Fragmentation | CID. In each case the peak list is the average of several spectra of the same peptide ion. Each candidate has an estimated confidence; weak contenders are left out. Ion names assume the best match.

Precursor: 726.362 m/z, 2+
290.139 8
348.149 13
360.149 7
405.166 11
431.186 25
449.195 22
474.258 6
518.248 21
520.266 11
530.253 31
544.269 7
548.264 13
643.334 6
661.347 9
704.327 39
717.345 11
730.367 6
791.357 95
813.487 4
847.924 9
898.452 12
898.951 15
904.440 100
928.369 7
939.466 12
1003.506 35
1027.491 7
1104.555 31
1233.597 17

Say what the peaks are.
290.139 = y2 +DR | 405.166 = y3 +D | 518.248 = y4 +L | 704.327 = y5 +W | 791.357 = y6 +S | 904.440 = y7 +L | 1003.506 = y8 +V | 1104.555 = y9 +T | 1233.597 = y10 +E | 348.149 = b3 +AFE | 449.195 = b4 +T | 548.264 = b5 +V | 661.347 = b6 +L | 544.269 = y9-NH3^2 | 431.186 = b4-H2O | 530.253 = b5-H2O | 643.334 = b6-H2O | 730.367 = b7-H2O | 520.266 = a5 | 717.345 = p-H2O^2

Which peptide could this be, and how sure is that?
AFETVLSWLDDR [confident]

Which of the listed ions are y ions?
y2, y3, y4, y5, y6, y7, y8, y9 and y10.

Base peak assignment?
Assignment for m/z 904.440: y7, i.e. the last 7 residues (LSWLDDR), charge 1+.